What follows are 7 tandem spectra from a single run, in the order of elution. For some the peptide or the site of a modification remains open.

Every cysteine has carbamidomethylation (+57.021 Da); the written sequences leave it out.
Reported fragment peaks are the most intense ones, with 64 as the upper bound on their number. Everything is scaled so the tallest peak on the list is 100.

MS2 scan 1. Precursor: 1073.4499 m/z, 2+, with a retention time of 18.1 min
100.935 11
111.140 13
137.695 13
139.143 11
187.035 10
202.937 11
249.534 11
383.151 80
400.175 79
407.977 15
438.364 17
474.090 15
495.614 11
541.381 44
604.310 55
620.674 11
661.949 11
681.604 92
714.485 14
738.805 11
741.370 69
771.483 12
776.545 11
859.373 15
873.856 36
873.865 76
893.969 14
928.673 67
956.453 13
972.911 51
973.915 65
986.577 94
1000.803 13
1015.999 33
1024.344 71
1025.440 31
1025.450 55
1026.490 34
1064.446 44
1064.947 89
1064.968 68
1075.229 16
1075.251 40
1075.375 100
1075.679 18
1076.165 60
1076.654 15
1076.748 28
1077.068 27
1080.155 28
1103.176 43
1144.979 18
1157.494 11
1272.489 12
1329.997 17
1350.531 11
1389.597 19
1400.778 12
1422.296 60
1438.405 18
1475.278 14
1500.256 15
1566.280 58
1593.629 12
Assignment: SNPTPMEPTS[+79.9663]PGEHQQNSK (75%) / SNPTPMEPT[+79.9663]SPGEHQQNSK (10%)
The doubt is over which residue is modified.
Measured neutral mass: 2144.885 Da
Identified fragments for the first candidate: 1064.947 precursor-NH3++ | 383.151 b4-NH3 | 400.175 b4 | 873.865 y15++ | 741.370 y6 | 604.310 y5 | 972.911 y17++ | 1064.446 precursor-H2O++ | 1389.597 y12

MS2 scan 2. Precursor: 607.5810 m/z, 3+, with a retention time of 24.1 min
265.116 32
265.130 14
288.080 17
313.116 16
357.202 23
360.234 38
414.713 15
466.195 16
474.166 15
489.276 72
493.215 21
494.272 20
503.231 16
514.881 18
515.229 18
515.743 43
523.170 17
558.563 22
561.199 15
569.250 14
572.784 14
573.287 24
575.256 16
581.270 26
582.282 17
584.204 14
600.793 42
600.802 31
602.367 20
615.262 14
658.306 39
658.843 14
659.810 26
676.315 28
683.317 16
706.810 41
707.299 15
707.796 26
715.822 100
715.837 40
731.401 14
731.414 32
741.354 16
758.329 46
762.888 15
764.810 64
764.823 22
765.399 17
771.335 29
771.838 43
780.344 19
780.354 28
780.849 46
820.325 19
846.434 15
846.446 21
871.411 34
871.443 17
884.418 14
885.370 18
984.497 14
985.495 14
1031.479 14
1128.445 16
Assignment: YEDDGIS[+79.9663]DDEIEGKR (99%)
Molecular formula: C71H110N19O35P | Theoretical neutral mass: 1819.7149 Da | Error: +3.4 ppm | Explained intensity: 40% | Measured neutral mass: 1819.721 Da
Identified fragments: 715.822 y13-H3PO4++ | 489.276 y4 | 764.810 y13++ | 515.743 y9-H3PO4++ | 600.793 y11-H3PO4++ | 658.306 y12-H3PO4++ | 360.234 y3 | 265.116 a2 | 707.796 y12++ M+1 | 357.202 y6-H2O++ | 602.367 y5 | 820.325 y14-H2O++ | 780.344 y14-H3PO4++ | 288.080 internal DDG | 523.170 b4 | 1128.445 y9 | 846.434 y7 | 707.299 y12++ | 414.713 y7-H2O++ | 731.401 y6

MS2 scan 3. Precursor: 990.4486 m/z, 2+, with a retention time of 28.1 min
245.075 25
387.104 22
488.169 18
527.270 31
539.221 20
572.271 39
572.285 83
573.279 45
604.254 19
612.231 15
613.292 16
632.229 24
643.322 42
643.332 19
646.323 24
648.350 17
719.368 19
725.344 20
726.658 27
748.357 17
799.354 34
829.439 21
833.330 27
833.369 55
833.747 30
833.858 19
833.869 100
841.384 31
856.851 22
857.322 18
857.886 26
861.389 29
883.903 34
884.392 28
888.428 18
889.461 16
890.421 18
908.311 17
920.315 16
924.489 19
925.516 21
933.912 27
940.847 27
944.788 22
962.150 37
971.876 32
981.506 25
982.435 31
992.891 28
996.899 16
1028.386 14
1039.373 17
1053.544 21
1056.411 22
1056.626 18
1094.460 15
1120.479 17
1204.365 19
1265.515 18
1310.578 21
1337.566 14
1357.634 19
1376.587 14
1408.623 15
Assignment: NVTPNSY[+79.9663]AEPLAAPGGGER (85%)
Molecular formula: C81H127N24O32P | Theoretical neutral mass: 1978.8786 Da | Error: +2.1 ppm | Explained intensity: 29% | Measured neutral mass: 1978.883 Da
Identified fragments: 833.869 y16++ M+1 | 572.285 y6 | 833.369 y16++ | 643.322 y7 | 883.903 y17++ | 527.270 y11++ | 1056.411 b9 | 1053.544 y11 | 924.489 y10 | 1039.373 b9-NH3 | 613.292 b6 | 1408.623 b13 | 1337.566 b12

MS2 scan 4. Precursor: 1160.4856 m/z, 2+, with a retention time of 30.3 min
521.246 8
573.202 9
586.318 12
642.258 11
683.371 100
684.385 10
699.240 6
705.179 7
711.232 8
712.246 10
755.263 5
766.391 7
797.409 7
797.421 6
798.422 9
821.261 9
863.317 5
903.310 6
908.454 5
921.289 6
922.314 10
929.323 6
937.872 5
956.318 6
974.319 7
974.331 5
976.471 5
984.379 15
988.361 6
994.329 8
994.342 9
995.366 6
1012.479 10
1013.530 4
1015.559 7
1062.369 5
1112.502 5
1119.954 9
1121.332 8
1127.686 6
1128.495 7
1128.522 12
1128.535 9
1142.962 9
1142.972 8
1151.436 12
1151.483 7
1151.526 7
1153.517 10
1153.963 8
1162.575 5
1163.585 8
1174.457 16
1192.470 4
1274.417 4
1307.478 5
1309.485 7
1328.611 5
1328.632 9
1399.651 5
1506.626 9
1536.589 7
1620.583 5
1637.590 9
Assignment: SLEY[+79.9663]CSTASIDSENPPDLNK (85%)
Molecular formula: C93H147N24O41PS | Theoretical neutral mass: 2318.9614 Da | Error: -2.0 ppm | Explained intensity: 39% | Measured neutral mass: 2318.957 Da
Identified fragments: 683.371 y6 | 1174.457 b10-H2O | 586.318 y5 | 1128.522 y10 | 1328.632 y12 | 573.202 b4 | 1637.590 b14 | 1151.483 precursor-H2O++ | 797.421 y7 | 921.289 b7 | 903.310 b7-H2O | 1399.651 y13 | 1307.478 b11 | 908.454 y8-H2O | 1620.583 b14-NH3 | 974.331 b8-H2O | 1192.470 b10

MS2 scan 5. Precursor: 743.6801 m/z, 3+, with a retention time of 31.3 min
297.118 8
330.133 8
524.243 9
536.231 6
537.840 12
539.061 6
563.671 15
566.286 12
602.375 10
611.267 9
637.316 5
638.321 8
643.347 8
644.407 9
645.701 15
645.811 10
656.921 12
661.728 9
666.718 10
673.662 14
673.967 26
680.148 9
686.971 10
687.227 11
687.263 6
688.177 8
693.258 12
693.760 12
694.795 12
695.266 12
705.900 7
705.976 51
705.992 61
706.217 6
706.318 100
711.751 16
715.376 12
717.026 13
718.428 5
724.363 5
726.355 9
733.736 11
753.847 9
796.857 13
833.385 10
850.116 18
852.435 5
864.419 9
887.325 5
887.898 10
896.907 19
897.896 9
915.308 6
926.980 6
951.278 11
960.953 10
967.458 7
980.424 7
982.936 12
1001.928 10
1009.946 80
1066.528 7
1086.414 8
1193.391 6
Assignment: LPPEEASPY[+79.9663]VVDHGESGPLR (85%) / LPPEEAS[+79.9663]PYVVDHGESGPLR (5%)
The doubt is over which residue is modified.
Molecular formula: C95H146N25O35P | Theoretical neutral mass: 2228.0151 Da | Error: +1.5 ppm | Explained intensity: 20% | Measured neutral mass: 2228.018 Da
Identified fragments for the first candidate: 1009.946 y18++ | 896.907 y16++ | 796.857 y14++ | 566.286 b5 | 715.376 y7 | 887.898 y16-H2O++ | 1066.528 y10 | 967.458 y9 | 852.435 y8 | 724.363 b7 | 637.316 b6

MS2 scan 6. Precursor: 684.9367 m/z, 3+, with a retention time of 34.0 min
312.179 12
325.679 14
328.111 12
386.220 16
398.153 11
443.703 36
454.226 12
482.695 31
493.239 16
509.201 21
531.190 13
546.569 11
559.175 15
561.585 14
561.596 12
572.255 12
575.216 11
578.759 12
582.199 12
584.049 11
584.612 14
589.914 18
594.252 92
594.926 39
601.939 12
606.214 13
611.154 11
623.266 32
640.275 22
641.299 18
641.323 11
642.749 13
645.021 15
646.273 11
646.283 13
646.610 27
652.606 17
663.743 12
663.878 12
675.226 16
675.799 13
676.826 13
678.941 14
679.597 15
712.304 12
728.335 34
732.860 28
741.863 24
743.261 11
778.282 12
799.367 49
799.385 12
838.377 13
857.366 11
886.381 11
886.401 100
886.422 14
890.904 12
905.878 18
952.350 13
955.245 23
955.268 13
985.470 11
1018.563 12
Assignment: S[+79.9663]SSMSS[+79.9663]IDLVSASDDVHR (20%) / SS[+79.9663]SMSS[+79.9663]IDLVSASDDVHR (15%) / S[+79.9663]SSMS[+79.9663]SIDLVSASDDVHR (15%) / SS[+79.9663]SMS[+79.9663]SIDLVSASDDVHR (15%)
The doubt is over which residue is modified.
Measured neutral mass: 2051.788 Da
Identified fragments for the first candidate: 886.401 y8 | 799.367 y7 | 443.703 y8++ | 728.335 y6 | 741.863 y14-H3PO4++ | 955.245 b8 | 509.201 internal S[+79.9663]IDL | 641.299 y5 | 493.239 y9++ | 678.941 precursor-H2O+++ | 312.179 y2 | 985.470 y9

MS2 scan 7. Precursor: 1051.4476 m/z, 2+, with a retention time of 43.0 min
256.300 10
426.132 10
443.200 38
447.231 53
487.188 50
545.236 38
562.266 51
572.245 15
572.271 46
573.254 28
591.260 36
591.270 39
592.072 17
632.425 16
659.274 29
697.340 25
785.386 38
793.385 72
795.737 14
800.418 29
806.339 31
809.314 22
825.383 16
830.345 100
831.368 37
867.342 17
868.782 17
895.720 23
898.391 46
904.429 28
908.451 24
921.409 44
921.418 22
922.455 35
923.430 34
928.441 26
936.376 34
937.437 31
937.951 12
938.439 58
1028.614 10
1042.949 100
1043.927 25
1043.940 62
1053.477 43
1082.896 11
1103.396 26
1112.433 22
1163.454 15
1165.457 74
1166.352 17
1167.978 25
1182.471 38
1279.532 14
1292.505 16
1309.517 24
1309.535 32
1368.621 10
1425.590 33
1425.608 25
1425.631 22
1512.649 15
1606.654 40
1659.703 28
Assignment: ENQAFSFLY[+79.9663]EPNSQGYK (90%)
Molecular formula: C92H129N22O33P | Theoretical neutral mass: 2100.8830 Da | Error: -1.1 ppm | Explained intensity: 32% | Measured neutral mass: 2100.881 Da
Identified fragments: 830.345 y13++ | 1042.949 precursor-NH3++ | 1165.457 y9 | 793.385 y7 | 921.409 y15-NH3++ | 806.339 b7-H2O | 937.437 b8 | 659.274 b6-H2O | 904.429 y8-H2O | 1659.703 y13 | 1425.608 y11 | 1309.517 b10 | 1292.505 b10-NH3 | 1163.454 b9-NH3 | 1512.649 y12 | 572.245 b5-H2O

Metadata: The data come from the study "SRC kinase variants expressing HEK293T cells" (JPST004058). Source species: Homo sapiens. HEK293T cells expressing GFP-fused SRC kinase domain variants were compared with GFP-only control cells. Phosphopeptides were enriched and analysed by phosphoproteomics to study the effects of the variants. Conditions of this sample: strain: HEK293T; material: cell lysate; extract: TiO2 phosphopeptide enrichment. Digestion of the proteins employed trypsin.